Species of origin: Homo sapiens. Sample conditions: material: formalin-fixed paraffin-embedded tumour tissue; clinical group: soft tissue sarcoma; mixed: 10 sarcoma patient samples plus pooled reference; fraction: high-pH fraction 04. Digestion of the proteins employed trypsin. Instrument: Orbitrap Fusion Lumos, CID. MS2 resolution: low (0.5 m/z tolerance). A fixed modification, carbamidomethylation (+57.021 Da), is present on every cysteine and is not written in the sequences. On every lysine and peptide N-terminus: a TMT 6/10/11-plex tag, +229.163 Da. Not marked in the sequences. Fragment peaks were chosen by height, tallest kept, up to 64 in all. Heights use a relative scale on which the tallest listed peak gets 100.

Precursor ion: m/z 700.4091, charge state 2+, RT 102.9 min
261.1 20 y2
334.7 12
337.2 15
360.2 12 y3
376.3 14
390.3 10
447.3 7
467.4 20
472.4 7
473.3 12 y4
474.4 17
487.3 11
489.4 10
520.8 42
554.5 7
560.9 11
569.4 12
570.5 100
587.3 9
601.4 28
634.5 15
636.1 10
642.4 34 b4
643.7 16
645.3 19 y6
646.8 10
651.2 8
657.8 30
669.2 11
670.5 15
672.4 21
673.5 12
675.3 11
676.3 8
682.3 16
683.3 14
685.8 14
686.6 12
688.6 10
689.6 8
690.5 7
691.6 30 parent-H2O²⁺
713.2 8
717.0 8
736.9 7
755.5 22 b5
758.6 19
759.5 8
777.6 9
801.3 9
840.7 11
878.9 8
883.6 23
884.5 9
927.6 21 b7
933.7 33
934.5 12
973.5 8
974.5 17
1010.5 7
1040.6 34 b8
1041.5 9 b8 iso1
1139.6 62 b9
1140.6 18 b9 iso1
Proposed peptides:
1) AVELLGDIVQN (99%)
Calculated mass: 1398.7921 Da
Precursor mass error: +8.2 ppm
Cleavages seen: 5 of 10
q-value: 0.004
Protein match: Cytochrome b-c1 complex subunit 1, mitochondrial (UQCRC1, P31930)
Protein positions: 143-153
Organism: Homo sapiens
Precursor neutral mass: 1398.804 Da
Cleavage: one end was not made by the enzyme
Residues the ladder does not order: A1-L4, G6-D7, Q10-N11